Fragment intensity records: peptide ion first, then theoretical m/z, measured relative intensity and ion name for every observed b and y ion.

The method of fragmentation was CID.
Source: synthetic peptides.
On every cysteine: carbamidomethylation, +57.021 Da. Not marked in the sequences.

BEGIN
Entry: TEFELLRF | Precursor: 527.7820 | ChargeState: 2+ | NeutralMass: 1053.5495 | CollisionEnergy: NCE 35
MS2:
[166.086:6] [y1],
[231.098:37] [b2],
[322.187:23] [y2],
[378.166:6] [b3],
[412.737:7] [y6^2],
[435.271:22] [y3],
[445.243:53] [b7^2],
[477.258:4] [y7^2],
[507.209:14] [b4],
[548.355:12] [y4],
[620.293:11] [b5],
[677.398:10] [y5],
[733.377:15] [b6],
[824.466:100] [y6],
[889.478:26] [b7]
END

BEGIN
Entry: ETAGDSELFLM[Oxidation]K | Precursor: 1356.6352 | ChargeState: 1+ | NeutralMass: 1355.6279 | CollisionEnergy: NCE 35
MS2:
[407.232:9] [y3],
[554.301:43] [y4],
[561.215:3] [b6],
[667.385:36] [y5],
[690.258:7] [b7],
[796.427:9] [y6],
[803.342:23] [b8],
[883.459:100] [y7],
[950.410:38] [b9],
[998.486:4] [y8],
[1055.508:16] [y9],
[1063.494:43] [b10],
[1126.545:19] [y10],
[1210.530:18] [b11],
[1227.593:21] [y11]
END

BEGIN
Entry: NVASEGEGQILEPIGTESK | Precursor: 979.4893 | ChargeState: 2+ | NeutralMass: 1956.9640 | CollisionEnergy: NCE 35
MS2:
[363.187:1] [y3],
[464.235:2] [y4],
[501.230:1] [b5],
[521.257:12] [y5],
[543.806:1] [y10^2],
[558.252:2] [b6],
[634.341:2] [y6],
[687.294:6] [b7],
[700.867:2] [y13^2],
[729.378:1] [y14^2],
[731.393:100] [y7],
[744.316:2] [b8],
[793.899:3] [y15^2],
[837.415:10] [y16^2],
[860.436:44] [y8],
[872.374:18] [b9],
[922.468:4] [y18^2],
[973.520:2] [y9],
[985.458:2] [b10],
[1086.604:16] [y10],
[1098.543:21] [b11],
[1214.663:4] [y11],
[1227.585:52] [b12],
[1271.684:14] [y12],
[1324.638:1] [b13],
[1400.727:4] [y13],
[1437.722:10] [b14],
[1457.748:9] [y14],
[1494.743:1] [b15],
[1586.791:3] [y15],
[1595.791:2] [b16],
[1673.823:4] [y16],
[1724.834:2] [b17],
[1811.866:1] [b18]
END

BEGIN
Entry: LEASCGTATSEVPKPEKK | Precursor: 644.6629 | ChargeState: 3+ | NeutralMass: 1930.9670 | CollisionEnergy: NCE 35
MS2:
[243.134:9] [b2],
[275.208:2] [y2],
[314.171:2] [b3],
[401.203:2] [b4],
[413.263:2] [y7^2],
[501.303:3] [y4],
[521.301:2] [y9^2],
[561.234:3] [b5],
[571.824:5] [y10^2],
[607.343:7] [y11^2],
[618.255:9] [b6],
[629.398:17] [y5],
[657.867:1] [y12^2],
[686.378:17] [y13^2],
[716.343:1] [b14^2],
[726.451:3] [y6],
[764.869:1] [b15^2],
[766.393:14] [y14^2],
[790.340:2] [b8],
[809.909:24] [y15^2],
[829.391:5] [b16^2],
[845.427:100] [y16^2],
[891.388:1] [b9],
[893.438:5] [b17^2],
[909.949:7] [y17^2],
[1142.642:2] [y10]
END

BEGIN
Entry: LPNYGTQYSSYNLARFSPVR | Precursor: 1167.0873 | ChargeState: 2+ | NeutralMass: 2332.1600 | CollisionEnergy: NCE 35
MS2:
[371.240:15] [y3],
[458.272:19] [y4],
[488.250:8] [b4],
[545.272:4] [b5],
[605.341:38] [y5],
[646.320:4] [b6],
[698.870:8] [y12^2],
[761.442:4] [y6],
[774.378:12] [b7],
[780.402:12] [y13^2],
[832.479:12] [y7],
[844.431:15] [y14^2],
[894.955:19] [y15^2],
[923.466:27] [y16^2],
[937.441:8] [b8],
[938.455:4] [b16^2],
[945.563:15] [y8],
[1004.997:69] [y17^2],
[1024.473:4] [b9],
[1030.497:8] [b18^2],
[1059.606:12] [y9],
[1062.019:100] [y18^2],
[1080.031:8] [b19^2],
[1110.545:58] [y19^2],
[1111.505:23] [b10],
[1222.669:15] [y10],
[1274.569:12] [b11],
[1309.701:12] [y11],
[1388.612:8] [b12],
[1396.733:12] [y12],
[1501.696:12] [b13],
[1559.797:8] [y13],
[1687.855:4] [y14],
[1728.834:27] [b15],
[1875.902:8] [b16],
[1962.934:12] [b17]
END

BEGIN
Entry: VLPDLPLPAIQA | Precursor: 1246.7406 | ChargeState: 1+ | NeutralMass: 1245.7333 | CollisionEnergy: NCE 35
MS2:
[425.239:13] [b4],
[499.287:44] [y5],
[538.324:15] [b5],
[612.372:2] [y6],
[635.376:17] [b6],
[709.424:83] [y7],
[748.460:76] [b7],
[822.508:26] [y8],
[845.513:4] [b8],
[916.550:36] [b9],
[937.535:4] [y9],
[1029.634:100] [b10],
[1034.588:2] [y10],
[1157.693:74] [b11]
END

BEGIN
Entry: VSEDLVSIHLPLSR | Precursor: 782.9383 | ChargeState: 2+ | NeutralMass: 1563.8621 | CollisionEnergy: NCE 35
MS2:
[262.151:2] [y2],
[316.150:2] [b3],
[375.235:2] [y3],
[431.177:5] [b4],
[461.777:3] [y8^2],
[472.288:96] [y4],
[511.311:4] [y9^2],
[544.261:15] [b5],
[567.853:22] [y10^2],
[585.372:47] [y5],
[595.824:4] [b11^2],
[625.367:17] [y11^2],
[643.330:9] [b6],
[652.366:2] [b12^2],
[689.888:11] [y12^2],
[695.882:1] [b13^2],
[722.431:96] [y6],
[730.362:3] [b7],
[733.404:13] [y13^2],
[835.515:25] [y7],
[843.446:4] [b8],
[922.547:100] [y8],
[980.505:33] [b9],
[1021.615:37] [y9],
[1093.589:64] [b10],
[1134.699:7] [y10],
[1190.642:2] [b11],
[1249.726:4] [y11],
[1303.726:3] [b12],
[1378.769:1] [y12],
[1390.758:3] [b13]
END

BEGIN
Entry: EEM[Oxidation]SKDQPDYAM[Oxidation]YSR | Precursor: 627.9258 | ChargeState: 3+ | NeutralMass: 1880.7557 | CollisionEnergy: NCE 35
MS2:
[213.111:8] [y3^2],
[259.092:2] [b2],
[262.151:6] [y2],
[286.628:4] [y4^2],
[311.131:1] [b5^2],
[322.147:5] [y5^2],
[368.645:4] [b6^2],
[403.679:9] [y6^2],
[406.128:1] [b3],
[425.214:19] [y3],
[432.674:2] [b7^2],
[481.200:2] [b8^2],
[493.160:3] [b4],
[509.719:100] [y8^2],
[538.714:5] [b9^2],
[572.250:26] [y4],
[573.748:4] [y9^2],
[620.245:7] [b10^2],
[621.255:2] [b5],
[643.287:34] [y5],
[695.309:7] [y11^2],
[729.282:3] [b12^2],
[736.282:4] [b6],
[738.825:13] [y12^2],
[806.350:22] [y6],
[812.343:11] [y13^2],
[854.329:2] [b14^2],
[864.340:8] [b7],
[921.377:6] [y7],
[1018.430:13] [y8]
END

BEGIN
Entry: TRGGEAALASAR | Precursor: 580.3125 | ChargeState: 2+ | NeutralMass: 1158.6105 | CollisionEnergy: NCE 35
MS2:
[175.119:14] [y1],
[246.156:4] [y2],
[258.156:18] [b2],
[315.178:4] [b3],
[322.162:3] [b7^2],
[333.188:7] [y3],
[372.199:5] [b4],
[378.704:4] [b8^2],
[404.225:16] [y4],
[414.222:3] [b9^2],
[423.227:3] [y9^2],
[457.738:5] [b10^2],
[493.257:4] [b11^2],
[501.242:32] [b5],
[517.309:20] [y5],
[529.789:12] [y11^2],
[572.279:74] [b6],
[588.346:15] [y6],
[643.316:18] [b7],
[659.383:50] [y7],
[756.400:24] [b8],
[788.426:7] [y8],
[827.437:24] [b9],
[845.448:16] [y9],
[902.469:100] [y10],
[914.469:12] [b10],
[985.506:26] [b11]
END

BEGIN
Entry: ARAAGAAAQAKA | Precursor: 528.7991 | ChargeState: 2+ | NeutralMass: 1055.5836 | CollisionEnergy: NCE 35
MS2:
[218.150:8] [y2],
[289.187:8] [y3],
[299.183:2] [b3],
[320.680:5] [b8^2],
[370.220:3] [b4],
[384.709:18] [b9^2],
[417.246:2] [y4],
[420.228:8] [b10^2],
[484.275:7] [b11^2],
[488.283:3] [y5],
[493.281:21] [y11^2],
[498.278:4] [b6],
[569.315:13] [b7],
[640.353:18] [b8],
[687.378:2] [y8],
[758.416:3] [y9],
[768.411:53] [b9],
[839.448:100] [b10]
END

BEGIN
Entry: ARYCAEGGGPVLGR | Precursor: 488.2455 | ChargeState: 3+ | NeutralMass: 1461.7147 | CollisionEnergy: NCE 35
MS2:
[173.116:1] [y3^2],
[175.119:2] [y1],
[228.146:2] [b2],
[232.140:26] [y2],
[271.176:100] [y5^2],
[299.687:38] [y6^2],
[311.642:16] [b5^2],
[328.198:15] [y7^2],
[345.224:35] [y3],
[356.709:61] [y8^2],
[376.163:53] [b6^2],
[391.209:2] [b3],
[404.674:35] [b7^2],
[421.230:12] [y9^2],
[433.185:34] [b8^2],
[444.293:15] [y4],
[456.749:9] [y10^2],
[461.695:92] [b9^2],
[510.222:4] [b10^2],
[536.764:2] [y11^2],
[541.346:83] [y5],
[551.240:13] [b4],
[559.756:13] [b11^2],
[598.367:22] [y6],
[616.298:48] [b12^2],
[618.296:5] [y12^2],
[622.277:17] [b5],
[644.809:2] [b13^2],
[655.389:23] [y7],
[712.410:49] [y8],
[751.319:37] [b6],
[808.341:12] [b7],
[841.453:5] [y9],
[865.362:13] [b8],
[922.384:30] [b9]
END

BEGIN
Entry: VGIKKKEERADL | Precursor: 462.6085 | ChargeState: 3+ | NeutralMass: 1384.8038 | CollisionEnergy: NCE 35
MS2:
[157.097:2] [b2],
[327.737:16] [b6^2],
[366.680:1] [y6^2],
[392.258:7] [b7^2],
[398.276:2] [b4],
[430.727:10] [y7^2],
[456.779:17] [b8^2],
[474.267:2] [y4],
[494.775:8] [y8^2],
[526.371:5] [b5],
[558.822:24] [y9^2],
[570.348:2] [b10^2],
[603.310:7] [y5],
[615.364:28] [y10^2],
[627.862:9] [b11^2],
[643.875:100] [y11^2],
[732.352:9] [y6],
[860.447:3] [y7],
[988.542:1] [y8]
END

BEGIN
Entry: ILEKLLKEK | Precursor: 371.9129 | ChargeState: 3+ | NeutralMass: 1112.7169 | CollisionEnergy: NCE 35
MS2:
[147.113:1] [y1],
[227.175:8] [b2],
[315.713:2] [y5^2],
[379.760:4] [y6^2],
[404.250:2] [y3],
[444.282:67] [y7^2],
[484.313:5] [b4],
[500.824:100] [y8^2],
[517.334:2] [y4],
[630.419:3] [y5]
END

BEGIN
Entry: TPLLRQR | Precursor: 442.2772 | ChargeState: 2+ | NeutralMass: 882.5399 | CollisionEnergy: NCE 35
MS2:
[175.119:71] [y1],
[199.108:18] [b2],
[286.685:16] [y4^2],
[303.178:37] [y2],
[312.192:26] [b3],
[343.227:42] [y5^2],
[355.221:8] [b6^2],
[391.753:84] [y6^2],
[425.276:100] [b4],
[459.279:16] [y3],
[572.363:26] [y4],
[581.377:32] [b5],
[685.447:13] [y5],
[709.436:66] [b6]
END